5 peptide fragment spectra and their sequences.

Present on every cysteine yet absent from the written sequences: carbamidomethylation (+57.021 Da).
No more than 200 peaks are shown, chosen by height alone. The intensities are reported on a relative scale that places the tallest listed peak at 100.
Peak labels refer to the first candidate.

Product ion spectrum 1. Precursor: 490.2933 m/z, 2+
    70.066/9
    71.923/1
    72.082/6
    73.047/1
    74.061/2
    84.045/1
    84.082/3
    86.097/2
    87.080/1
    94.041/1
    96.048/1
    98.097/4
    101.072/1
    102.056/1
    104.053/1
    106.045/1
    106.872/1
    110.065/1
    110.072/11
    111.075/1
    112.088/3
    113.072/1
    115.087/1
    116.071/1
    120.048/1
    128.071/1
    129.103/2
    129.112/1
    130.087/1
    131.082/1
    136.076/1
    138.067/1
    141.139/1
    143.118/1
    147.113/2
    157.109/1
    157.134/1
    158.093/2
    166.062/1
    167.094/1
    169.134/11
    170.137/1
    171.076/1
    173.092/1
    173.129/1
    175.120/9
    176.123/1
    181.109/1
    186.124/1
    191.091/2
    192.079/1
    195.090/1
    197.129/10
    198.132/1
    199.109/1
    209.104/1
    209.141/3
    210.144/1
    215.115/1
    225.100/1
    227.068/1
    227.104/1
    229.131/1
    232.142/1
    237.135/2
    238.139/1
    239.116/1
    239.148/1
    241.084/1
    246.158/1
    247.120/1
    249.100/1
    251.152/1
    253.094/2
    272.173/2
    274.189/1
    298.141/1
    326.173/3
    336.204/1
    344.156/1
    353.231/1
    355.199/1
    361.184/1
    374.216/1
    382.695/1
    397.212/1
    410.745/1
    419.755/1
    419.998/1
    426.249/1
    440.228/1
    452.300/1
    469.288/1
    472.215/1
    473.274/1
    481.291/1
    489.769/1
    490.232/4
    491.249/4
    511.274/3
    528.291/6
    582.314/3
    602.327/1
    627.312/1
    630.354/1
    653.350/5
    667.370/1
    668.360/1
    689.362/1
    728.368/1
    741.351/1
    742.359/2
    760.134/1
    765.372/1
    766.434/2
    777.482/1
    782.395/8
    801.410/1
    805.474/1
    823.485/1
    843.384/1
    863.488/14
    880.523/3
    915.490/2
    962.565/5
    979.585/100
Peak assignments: y1 = 175.120, y2 = 246.158, y3 = 374.216, y5 = 528.291, y8 = 880.523, b2 = 197.129, b4 = 452.300, b8 = 805.474, y1-H2O = 157.109, y1-NH3 = 158.093, y2-NH3 = 229.131, y6-NH3 = 667.370, y7-NH3 = 766.434, y8-NH3 = 863.488, a2 = 169.134, a8 = 777.482, precursor-H2O++ = 481.291, precursor = 979.585, internal PVR = 353.231, imm P = 70.066, imm V = 72.082, imm Q-NH3 = 84.045, imm Q = 101.072, imm R-NH3 = 112.088, imm R = 129.112, a2 iso1 = 170.137, y1 iso1 = 176.123, b2 iso1 = 198.132
Interpretation: VPVRPGQAR
Reliability: 99%
Precursor error: -0.3 ppm
Order taken from the database: V3-R4, P5-G6

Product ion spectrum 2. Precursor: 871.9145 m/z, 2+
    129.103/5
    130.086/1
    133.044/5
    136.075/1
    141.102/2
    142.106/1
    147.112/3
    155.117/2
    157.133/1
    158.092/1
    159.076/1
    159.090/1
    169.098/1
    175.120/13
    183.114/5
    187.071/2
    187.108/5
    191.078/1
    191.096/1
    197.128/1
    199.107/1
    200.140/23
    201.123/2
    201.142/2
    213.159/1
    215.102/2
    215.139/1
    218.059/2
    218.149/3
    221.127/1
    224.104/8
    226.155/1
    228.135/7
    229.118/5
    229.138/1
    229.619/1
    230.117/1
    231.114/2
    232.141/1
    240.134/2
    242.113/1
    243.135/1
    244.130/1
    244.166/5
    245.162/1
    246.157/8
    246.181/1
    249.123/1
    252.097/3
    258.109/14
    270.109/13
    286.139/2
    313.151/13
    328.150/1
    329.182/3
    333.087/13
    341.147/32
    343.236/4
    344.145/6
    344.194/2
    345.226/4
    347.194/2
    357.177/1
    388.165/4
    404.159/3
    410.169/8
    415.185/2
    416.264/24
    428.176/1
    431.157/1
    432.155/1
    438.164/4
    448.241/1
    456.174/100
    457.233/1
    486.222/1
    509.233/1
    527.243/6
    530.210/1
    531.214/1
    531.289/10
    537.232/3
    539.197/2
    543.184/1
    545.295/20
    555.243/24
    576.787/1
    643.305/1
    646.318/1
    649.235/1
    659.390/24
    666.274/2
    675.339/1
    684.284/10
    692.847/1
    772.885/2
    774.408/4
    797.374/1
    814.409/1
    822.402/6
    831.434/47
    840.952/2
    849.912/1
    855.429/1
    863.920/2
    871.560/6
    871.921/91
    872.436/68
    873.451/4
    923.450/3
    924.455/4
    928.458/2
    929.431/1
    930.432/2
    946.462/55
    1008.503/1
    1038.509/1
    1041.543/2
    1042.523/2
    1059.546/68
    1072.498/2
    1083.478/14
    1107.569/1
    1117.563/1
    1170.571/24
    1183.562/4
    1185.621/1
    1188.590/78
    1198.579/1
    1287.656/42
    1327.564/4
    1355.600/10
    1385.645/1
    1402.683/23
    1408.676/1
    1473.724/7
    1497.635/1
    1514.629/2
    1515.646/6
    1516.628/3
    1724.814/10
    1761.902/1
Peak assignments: y1 = 175.120, y2 = 246.157, y3 = 345.226, y4 = 416.264, y5 = 531.289, y6 = 659.390, y7 = 774.408, y8 = 831.434, y9 = 946.462, y10 = 1059.546, y11 = 1188.590, y12 = 1287.656, y13 = 1402.683, y14 = 1473.724, y15++ = 772.885, b3 = 270.109, b4 = 341.147, b5 = 456.174, b6 = 555.243, b7 = 684.284, b8 = 797.374, b13 = 1327.564, y1-NH3 = 158.092, y8-NH3 = 814.409, y9-H2O = 928.458, y9-NH3 = 929.431, y10-H2O = 1041.543, y10-NH3 = 1042.523, y11-H2O = 1170.571, y13-H2O++ = 692.847, b3-H2O = 252.097, b5-H2O = 438.164, b6-H2O = 537.232, b7-H2O = 666.274, a3 = 242.113, a4 = 313.151, a5 = 428.176, precursor++ = 871.921, internal SA = 159.076, internal AD = 187.071, internal DV-CO = 187.108, internal VE-CO = 201.123, internal DV = 215.102, internal EL-CO = 215.139, internal VE = 229.118, internal EL = 243.135, internal DK = 244.130, internal AAD = 258.109, internal ADV = 286.139, internal DVE = 344.145, internal AADV = 357.177, internal ADVE = 415.185, internal DVEL = 457.233
Interpretation: (-17.03)-QSAADVELDGDKDAVAR
Reliability: 99%
Precursor error: +1.5 ppm
Order taken from the database: Q1-S2

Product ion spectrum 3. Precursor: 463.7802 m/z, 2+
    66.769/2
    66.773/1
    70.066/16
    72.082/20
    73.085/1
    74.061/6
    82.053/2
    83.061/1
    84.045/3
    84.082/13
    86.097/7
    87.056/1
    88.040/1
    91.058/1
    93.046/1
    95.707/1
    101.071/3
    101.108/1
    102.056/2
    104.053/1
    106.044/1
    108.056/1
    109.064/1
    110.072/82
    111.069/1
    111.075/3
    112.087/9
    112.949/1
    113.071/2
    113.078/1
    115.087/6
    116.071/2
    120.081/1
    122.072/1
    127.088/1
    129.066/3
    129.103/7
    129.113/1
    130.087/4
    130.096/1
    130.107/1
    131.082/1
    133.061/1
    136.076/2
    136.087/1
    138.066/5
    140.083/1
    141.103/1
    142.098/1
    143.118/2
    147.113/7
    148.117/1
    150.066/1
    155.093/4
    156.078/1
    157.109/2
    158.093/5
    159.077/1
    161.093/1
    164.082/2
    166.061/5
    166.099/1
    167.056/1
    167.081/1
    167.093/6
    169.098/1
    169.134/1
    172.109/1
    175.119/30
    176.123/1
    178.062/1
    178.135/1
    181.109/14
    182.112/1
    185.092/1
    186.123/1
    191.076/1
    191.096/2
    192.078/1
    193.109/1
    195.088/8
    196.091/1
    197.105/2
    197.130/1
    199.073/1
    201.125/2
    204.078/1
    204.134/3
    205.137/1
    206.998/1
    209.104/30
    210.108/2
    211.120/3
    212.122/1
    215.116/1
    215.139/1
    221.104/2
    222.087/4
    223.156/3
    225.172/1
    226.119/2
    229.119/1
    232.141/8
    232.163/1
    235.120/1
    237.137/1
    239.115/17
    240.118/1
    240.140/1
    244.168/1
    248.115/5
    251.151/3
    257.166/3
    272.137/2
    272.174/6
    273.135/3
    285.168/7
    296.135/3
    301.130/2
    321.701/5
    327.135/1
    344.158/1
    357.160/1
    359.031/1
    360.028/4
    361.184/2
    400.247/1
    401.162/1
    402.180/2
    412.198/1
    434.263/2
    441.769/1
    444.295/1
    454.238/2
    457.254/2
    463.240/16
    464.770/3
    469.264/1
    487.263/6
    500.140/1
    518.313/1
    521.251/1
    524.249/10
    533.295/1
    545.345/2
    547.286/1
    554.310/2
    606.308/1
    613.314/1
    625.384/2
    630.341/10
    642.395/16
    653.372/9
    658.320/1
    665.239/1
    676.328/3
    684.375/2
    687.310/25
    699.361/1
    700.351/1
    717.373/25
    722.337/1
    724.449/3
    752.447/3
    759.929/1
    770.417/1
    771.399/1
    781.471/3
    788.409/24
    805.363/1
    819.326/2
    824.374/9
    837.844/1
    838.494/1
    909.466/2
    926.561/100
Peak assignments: y1 = 175.119, y4 = 444.295, y5 = 545.345, y6 = 642.395, y6++ = 321.701, b2 = 129.066, b3 = 285.168, b6 = 554.310, b7 = 653.372, b8 = 752.447, y1-H2O = 157.109, y1-NH3 = 158.093, y7-NH3 = 781.471, y8-NH3 = 838.494, a2 = 101.071, a7 = 625.384, a8 = 724.449, precursor = 926.561, imm P = 70.066, imm V = 72.082, imm T = 74.061, imm R-NH3 = 112.087, imm R = 129.113, imm V iso1 = 73.085, y1 iso1 = 176.123
Interpretation: AGRPTAVVR
Reliability: 99%
Precursor error: +0.1 ppm
Order taken from the database: A1-G2

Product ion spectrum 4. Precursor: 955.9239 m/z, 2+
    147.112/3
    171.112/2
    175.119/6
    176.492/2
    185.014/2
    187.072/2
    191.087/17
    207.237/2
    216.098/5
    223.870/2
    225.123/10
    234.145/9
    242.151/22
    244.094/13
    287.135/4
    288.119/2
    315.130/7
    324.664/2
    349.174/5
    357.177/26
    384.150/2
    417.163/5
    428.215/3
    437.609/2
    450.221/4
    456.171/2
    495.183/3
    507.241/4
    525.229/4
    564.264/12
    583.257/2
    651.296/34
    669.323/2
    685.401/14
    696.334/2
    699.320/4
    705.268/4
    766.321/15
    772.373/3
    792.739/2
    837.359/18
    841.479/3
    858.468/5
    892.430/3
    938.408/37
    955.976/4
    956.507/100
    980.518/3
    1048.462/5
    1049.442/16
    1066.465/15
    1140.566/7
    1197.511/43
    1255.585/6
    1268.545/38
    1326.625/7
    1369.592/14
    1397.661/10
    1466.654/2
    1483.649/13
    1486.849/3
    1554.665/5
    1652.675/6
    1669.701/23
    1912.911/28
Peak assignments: y1 = 147.112, y2 = 234.145, y3 = 349.174, y4 = 450.221, y5 = 507.241, y6 = 564.264, y7 = 651.296, y8 = 766.321, y9 = 837.359, y10 = 938.408, y11 = 1066.465, y12 = 1197.511, y13 = 1268.545, y14 = 1369.592, y15 = 1483.649, y16 = 1554.665, y17 = 1669.701, b2 = 242.151, b3 = 357.177, b4 = 428.215, y11-H2O = 1048.462, y11-NH3 = 1049.442, y17-NH3 = 1652.675, b2-NH3 = 225.123, b5-NH3 = 525.229, b7-H2O = 696.334, internal DA = 187.072, internal NT = 216.098, internal QD = 244.094, internal ANT = 287.135, internal TAD = 288.119, internal QDA = 315.130
Interpretation: IQDANTAMQTADSGGTDSK
Reliability: 99%
Precursor error: +0.5 ppm
Order taken from the database: I1-Q2

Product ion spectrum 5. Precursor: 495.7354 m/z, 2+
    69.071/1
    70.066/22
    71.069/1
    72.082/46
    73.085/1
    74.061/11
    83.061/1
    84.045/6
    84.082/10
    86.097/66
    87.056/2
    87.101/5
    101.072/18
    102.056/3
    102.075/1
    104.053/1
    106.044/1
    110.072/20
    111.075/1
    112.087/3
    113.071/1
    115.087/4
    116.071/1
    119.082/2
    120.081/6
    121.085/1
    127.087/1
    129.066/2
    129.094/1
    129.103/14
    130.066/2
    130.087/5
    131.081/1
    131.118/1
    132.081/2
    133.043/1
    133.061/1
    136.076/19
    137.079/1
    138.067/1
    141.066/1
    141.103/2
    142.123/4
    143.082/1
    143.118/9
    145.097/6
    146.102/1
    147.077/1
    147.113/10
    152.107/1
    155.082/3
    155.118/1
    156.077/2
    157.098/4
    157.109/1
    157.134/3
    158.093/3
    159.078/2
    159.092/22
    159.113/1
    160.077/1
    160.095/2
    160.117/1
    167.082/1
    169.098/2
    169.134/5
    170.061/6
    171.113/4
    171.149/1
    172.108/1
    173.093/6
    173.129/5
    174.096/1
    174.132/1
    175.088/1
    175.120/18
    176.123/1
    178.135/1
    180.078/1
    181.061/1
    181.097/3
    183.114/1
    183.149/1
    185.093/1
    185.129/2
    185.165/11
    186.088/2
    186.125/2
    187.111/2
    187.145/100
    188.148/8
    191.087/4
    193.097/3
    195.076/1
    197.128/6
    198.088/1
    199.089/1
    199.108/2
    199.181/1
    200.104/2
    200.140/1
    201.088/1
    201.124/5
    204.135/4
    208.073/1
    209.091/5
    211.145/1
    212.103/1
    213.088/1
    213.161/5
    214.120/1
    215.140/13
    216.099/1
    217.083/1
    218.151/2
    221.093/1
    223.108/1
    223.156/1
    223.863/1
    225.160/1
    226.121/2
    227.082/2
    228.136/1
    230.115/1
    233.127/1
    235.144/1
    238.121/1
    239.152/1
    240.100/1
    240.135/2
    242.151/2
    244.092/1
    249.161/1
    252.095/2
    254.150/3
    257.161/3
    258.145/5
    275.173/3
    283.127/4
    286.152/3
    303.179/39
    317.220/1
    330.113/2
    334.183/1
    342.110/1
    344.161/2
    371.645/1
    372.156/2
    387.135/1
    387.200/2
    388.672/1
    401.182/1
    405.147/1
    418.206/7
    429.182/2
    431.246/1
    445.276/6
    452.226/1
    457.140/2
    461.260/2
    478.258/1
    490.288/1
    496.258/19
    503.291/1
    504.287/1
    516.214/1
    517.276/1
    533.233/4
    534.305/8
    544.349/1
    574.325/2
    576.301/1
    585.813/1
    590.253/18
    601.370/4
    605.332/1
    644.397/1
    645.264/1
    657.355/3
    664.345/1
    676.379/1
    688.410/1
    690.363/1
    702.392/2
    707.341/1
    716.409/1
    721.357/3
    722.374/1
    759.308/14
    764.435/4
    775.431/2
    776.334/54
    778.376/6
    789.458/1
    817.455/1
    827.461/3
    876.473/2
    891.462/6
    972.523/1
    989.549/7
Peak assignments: y1 = 175.120, y2 = 303.179, y3 = 418.206, y4 = 533.233, y5 = 590.253, y6 = 776.334, y6++ = 388.672, b2 = 215.140, y1-H2O = 157.109, y1-NH3 = 158.093, y2-NH3 = 286.152, y3-NH3 = 401.182, y6-NH3 = 759.308, b2-H2O = 197.128, a1 = 74.061, a2 = 187.145, internal DQ-CO = 216.099, internal DQ = 244.092, imm Q-NH3 = 84.045, imm L/I = 86.097, imm Q = 101.072, imm R-NH3 = 112.087, imm W = 159.092, imm L/I iso1 = 87.101, imm Q iso1 = 102.075, imm W iso1 = 160.095, y1 iso1 = 176.123, a2 iso1 = 188.148
Interpretation: TIWGDDQR
Reliability: 99%
Precursor error: -0.4 ppm
Order taken from the database: T1-I2

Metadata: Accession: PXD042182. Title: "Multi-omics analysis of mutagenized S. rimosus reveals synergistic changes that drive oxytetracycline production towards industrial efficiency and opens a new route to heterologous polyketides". Sample source (organism): Streptomyces rimosus subsp. rimosus. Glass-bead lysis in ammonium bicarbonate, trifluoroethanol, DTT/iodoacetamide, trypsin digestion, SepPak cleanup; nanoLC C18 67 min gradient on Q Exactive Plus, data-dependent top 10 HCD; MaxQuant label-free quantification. Protease: trypsin. These are deconvoluted peaks, so an ion of higher charge, the precursor included, can appear at its 1+ m/z.